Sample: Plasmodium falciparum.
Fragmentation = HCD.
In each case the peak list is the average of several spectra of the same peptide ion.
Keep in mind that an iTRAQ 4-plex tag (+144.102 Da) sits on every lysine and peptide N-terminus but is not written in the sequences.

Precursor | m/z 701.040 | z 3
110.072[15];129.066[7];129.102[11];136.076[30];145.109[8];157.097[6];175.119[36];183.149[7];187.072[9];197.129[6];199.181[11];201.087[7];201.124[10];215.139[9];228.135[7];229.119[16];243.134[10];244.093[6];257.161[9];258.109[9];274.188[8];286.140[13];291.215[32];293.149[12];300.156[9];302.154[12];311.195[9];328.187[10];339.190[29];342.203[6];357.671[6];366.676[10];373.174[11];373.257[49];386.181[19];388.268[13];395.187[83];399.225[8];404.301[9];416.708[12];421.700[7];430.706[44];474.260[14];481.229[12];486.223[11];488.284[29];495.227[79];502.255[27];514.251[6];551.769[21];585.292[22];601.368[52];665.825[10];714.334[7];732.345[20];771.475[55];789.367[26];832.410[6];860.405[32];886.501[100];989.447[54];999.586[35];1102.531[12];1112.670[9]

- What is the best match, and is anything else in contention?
  - GHYTEGAELIDAVLDVVR [very strong]

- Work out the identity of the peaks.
  110.07 is immonium H, 129.07 is GA internal, 136.08 is immonium Y, 145.11 is intact tag, 175.12 is y1, 187.07 is EG internal, 201.09 is AE internal, 201.12 is ID-CO internal, 215.14 is EL-CO internal, 229.12 is ID internal, 243.13 is EL internal, 257.16 is y2-NH3, 258.11 is EGA internal, 274.19 is y2, 286.14 is DAV internal, 293.15 is b4-H2O^2, 300.16 is IDA internal, 302.15 is b4^2, 311.20 is a2, 328.19 is VLD internal, 339.19 is b2, 342.20 is LID internal, 357.67 is b5-H2O^2, 366.68 is b5^2, 373.26 is y3, 386.18 is b6-H2O^2, 395.19 is b6^2, 399.23 is IDAV internal, 421.70 is b7-H2O^2, 430.71 is b7^2, 474.26 is a3, 486.22 is b8-H2O^2, 488.28 is y4, 495.23 is b8^2, 502.26 is b3, 551.77 is b9^2, 585.29 is b4-H2O, 601.37 is y5, 665.83 is b11^2, 714.33 is b5-H2O, 732.35 is b5, 771.48 is y7, 789.37 is b6, 832.41 is a7, 860.41 is b7, 886.50 is y8, 989.45 is b8, 999.59 is y9, 1102.53 is b9, 1112.67 is y10

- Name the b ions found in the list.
  b2, b3, b4, b5, b6, b7, b8, b9 and b11.

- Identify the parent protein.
  Tubulin beta chain (PF10_0084, Q7KQL5), residues 104 to 121.

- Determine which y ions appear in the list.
  y1, y2, y3, y4, y5, y7, y8, y9 and y10.